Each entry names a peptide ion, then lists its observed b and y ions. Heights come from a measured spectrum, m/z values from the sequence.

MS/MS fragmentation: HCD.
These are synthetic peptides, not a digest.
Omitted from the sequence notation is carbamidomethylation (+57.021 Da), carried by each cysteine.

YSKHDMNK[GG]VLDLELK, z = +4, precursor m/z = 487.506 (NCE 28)
844.4091(0.04) b13++
829.5029(0.09) y7
779.8878(0.04) b12++
730.4345(0.89) y6
723.3457(0.16) b11++
665.8323(0.08) b10++
631.2834(0.08) b5
617.3505(1.00) y5
609.2902(0.39) b9++
563.2751(0.02) b13+++
559.7560(0.17) b8++
502.3235(0.45) y4
482.5663(0.07) b11+++
444.2239(0.11) b10+++
438.6871(0.05) b7++
406.5292(0.14) b9+++
389.2395(0.18) y3
381.6656(0.06) b6++
373.5064(0.04) b8+++
365.7209(0.05) y6++
316.1454(0.09) b5++
260.1969(0.35) y2
258.6319(0.05) b4++
251.1026(0.03) b2
147.1128(0.17) y1

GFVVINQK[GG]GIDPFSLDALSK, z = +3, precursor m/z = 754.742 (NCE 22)
1285.6899(0.20) b11
1262.6627(0.12) y12
1205.6412(0.03) y11
1170.6630(0.12) b10
1092.5571(0.39) y10
1058.5573(0.05) b19++
1057.5789(0.10) b9
1029.5652(0.29) y18++
1015.0413(0.02) b18++
1000.5574(0.12) b8
980.0309(0.97) y17++
977.5302(0.65) y9
958.4993(0.02) b17++
930.4967(1.00) y16++
922.9807(0.02) b16++
880.4775(0.10) y8
873.9547(0.67) y15++
816.9332(0.11) y14++
808.9252(0.06) b14++
758.4196(0.07) b7
752.9039(0.17) y13++
733.4091(0.15) y7
646.3770(0.07) y6
643.3486(0.29) b11++
631.8350(0.08) y12++
630.3610(0.04) b6
603.3243(0.02) y11++
585.8351(0.08) b10++
546.7822(0.34) y10++
533.2930(0.06) y5
529.2931(0.05) b9++
516.3181(0.24) b5
500.7823(0.05) b8++
489.2687(0.72) y9++
418.2660(0.05) y4
403.2340(0.42) b4
347.2289(0.02) y3
304.1656(0.66) b3
234.1448(0.06) y2
205.0972(0.32) b2
147.1128(0.01) y1

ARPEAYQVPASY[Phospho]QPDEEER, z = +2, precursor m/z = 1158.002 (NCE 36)
1541.6785(0.07) b13
1400.5366(0.64) y11
1083.5582(0.19) b10
915.4683(0.68) b8
816.3999(0.47) b7
774.3264(0.43) y6
688.3413(0.12) b6
562.2467(1.00) y4
525.2780(0.11) b5
454.2408(0.24) b4
433.2041(0.34) y3
304.1616(0.62) y2
228.1455(0.37) b2
175.1190(0.42) y1

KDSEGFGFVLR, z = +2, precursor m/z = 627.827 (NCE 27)
1126.5527(0.05) y10
1080.5360(0.09) b10
1011.5258(0.05) y9
967.4520(0.08) b9
924.4938(0.76) y8
868.3835(0.08) b8
795.4512(1.00) y7
738.4297(0.27) y6
664.2937(0.15) b6
591.3613(0.56) y5
534.3398(0.27) y4
517.2253(0.08) b5
460.2038(0.25) b4
387.2714(0.11) y3
331.1612(0.39) b3
288.2030(0.11) y2
244.1292(0.03) b2
175.1190(0.22) y1

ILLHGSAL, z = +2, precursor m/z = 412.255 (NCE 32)
710.4196(0.45) y7
692.4090(0.33) b7
621.3719(0.34) b6
597.3355(0.60) y6
534.3398(0.16) b5
484.2514(0.75) y5
477.3184(0.16) b4
227.1754(0.26) b2
203.1390(0.21) y2
132.1019(1.00) y1

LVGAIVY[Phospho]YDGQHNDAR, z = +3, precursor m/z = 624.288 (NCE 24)
1075.4552(0.03) y9
912.3918(0.03) y8
879.3858(0.06) y15++
829.8516(1.00) y14++
801.3408(0.05) y13++
797.3649(0.03) y7
765.8223(0.24) y12++
709.2803(0.36) y11++
659.7460(0.13) y10++
612.2849(0.04) y5
538.2312(0.03) y9++
454.3024(0.03) b5
399.1861(0.01) y7++
341.2183(0.08) b4
270.1812(0.05) b3
246.1561(0.06) y2
213.1598(0.18) b2

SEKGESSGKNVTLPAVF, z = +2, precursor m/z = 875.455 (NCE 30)
1485.7544(0.02) b15
1405.7322(0.03) y14
1317.6644(0.60) b13
1219.6681(0.02) y12
1204.5804(0.10) b12
1103.5327(0.10) b11
1004.4644(0.04) b10
890.4214(0.05) b9
792.9150(0.14) b16++
767.4172(0.03) y15++
762.3264(0.02) b8
743.3808(0.23) b15++
707.8622(0.08) b14++
705.3050(0.05) b7
659.3359(0.15) b13++
618.2729(0.07) b6
602.7938(0.04) b12++
552.2700(0.04) b11++
546.3286(0.09) y5
531.2409(0.14) b5
502.7358(0.02) b10++
433.2445(1.00) y4
402.1983(0.08) b4
345.1768(0.04) b3
336.1918(0.04) y3
265.1547(0.40) y2
217.0819(0.07) b2
166.0863(0.06) y1